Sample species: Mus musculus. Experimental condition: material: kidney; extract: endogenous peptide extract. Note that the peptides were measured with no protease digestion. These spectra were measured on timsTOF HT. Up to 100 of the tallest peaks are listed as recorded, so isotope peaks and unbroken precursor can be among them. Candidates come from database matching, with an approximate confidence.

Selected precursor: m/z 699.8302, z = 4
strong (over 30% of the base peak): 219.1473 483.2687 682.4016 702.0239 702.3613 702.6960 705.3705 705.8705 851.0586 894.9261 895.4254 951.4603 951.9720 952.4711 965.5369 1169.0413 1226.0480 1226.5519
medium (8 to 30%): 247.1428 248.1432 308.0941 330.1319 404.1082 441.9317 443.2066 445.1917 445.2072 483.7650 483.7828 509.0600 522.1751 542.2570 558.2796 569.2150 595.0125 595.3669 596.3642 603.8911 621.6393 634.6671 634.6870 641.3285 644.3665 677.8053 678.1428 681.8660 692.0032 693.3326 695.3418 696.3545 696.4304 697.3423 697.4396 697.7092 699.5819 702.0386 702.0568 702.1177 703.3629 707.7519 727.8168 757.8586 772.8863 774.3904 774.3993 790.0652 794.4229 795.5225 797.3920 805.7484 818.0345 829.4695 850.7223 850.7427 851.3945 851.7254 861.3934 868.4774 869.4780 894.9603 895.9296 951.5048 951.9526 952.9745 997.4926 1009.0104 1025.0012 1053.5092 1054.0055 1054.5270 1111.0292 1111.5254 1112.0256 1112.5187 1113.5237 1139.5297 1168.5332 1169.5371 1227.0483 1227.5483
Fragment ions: 894.9261 is y14 2+ | 895.4254 is y14 2+ iso1 | 951.4603 is y15 2+ | 1226.5519 is y20 2+ iso1 | 1226.0480 is y20 2+ | 219.1473 is a2 | 851.0586 is y21 3+ iso1 | 1227.0483 is y20 2+ iso2 | 542.2570 is y4 | 895.9296 is y14 2+ iso2 | 1227.5483 is y20 2+ iso3 | 850.7223 is y21 3+ | 997.4926 is y8 | 1053.5092 is y17 2+ | 247.1428 is b2 | 772.8863 is y12 2+ | 1168.5332 is y19 2+ | 851.7254 is y21 3+ iso3 | 1054.0055 is y17 2+ iso1 | 1112.0256 is y18 2+ iso2 | 1025.0012 is y16 2+ | 641.3285 is y5 | 1111.5254 is y18 2+ iso1 | 851.3945 is y21 3+ iso2 | 1112.5187 is y18 2+ iso3 | 1111.0292 is y18 2+
Possible peptides:
1. FVVDDDGFIEDRYIDINEVHEEK (99%)
Mods: none; Monoisotopic mass: 2795.2926 Da; Precursor mass error: -0.3 ppm; Share of listed intensity explained: 29%; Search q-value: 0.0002; From protein: Leucine-rich repeat-containing protein 19 (Lrrc19, Q8BZT5); Taxon: Mus musculus; Measured neutral mass: 2795.292 Da; Stretches of unproven order: F1-V2, E10-D11, R12-D15, I16-E18, H20-K23